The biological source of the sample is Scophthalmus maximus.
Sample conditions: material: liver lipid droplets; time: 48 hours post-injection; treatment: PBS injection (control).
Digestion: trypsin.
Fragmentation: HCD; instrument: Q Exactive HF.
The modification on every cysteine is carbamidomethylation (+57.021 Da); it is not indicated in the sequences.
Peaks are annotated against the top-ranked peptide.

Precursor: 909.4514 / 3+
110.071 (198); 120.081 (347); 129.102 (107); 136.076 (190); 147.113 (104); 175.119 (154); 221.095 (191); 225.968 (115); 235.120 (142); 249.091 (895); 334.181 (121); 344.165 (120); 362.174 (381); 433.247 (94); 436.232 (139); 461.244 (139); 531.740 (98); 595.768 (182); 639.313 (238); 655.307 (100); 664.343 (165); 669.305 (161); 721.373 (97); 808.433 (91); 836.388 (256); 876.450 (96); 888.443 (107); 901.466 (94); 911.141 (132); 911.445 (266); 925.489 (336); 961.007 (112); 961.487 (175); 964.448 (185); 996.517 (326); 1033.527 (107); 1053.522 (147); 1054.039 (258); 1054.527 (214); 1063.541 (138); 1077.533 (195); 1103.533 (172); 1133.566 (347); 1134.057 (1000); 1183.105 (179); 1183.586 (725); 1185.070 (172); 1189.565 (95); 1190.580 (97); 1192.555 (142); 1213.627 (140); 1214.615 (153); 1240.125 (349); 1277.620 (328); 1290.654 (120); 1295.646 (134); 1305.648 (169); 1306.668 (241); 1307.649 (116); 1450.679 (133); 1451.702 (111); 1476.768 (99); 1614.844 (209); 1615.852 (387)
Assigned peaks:
* 175.119 = y1 +R
* 436.232 = y3 +NF
* 664.343 = y5 +LD
* 836.388 = y7 +GD
* 964.448 = y8 +Q
* 1077.533 = y9 +L
* 1192.555 = y10 +D
* 1305.648 = y11 +L
* 1614.844 = y14 +PLV
* 876.450 = y15^2+ +H
* 1053.522 = y19^2+
* 1133.566 = y20^2+ +C
* 1183.105 = y21^2+ +V
* 249.091 = b2 +M[+15.9949]T
* 362.174 = b3 +L
* 461.244 = b4 +V
* 344.165 = b3-H2O
* 221.095 = a2
* 334.181 = a3
* 433.247 = a4
* 110.071 = imm. H
* 120.081 = imm. F
* 1615.852 = y14 isotope
First choice: M[+15.9949]TLVCDAAPHPLVLDLQGDLDNFR
Certainty: 99%
Modified residues: oxidation on M1 | Precursor mass error: +4.4 ppm | Share of listed intensity explained: 39% | Bonds covered: 14 of 23 | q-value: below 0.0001 | Source protein: Rho GDP-dissociation inhibitor 1 (ARHGDIA, A0A2U9CRB7) | Organism: Scophthalmus maximus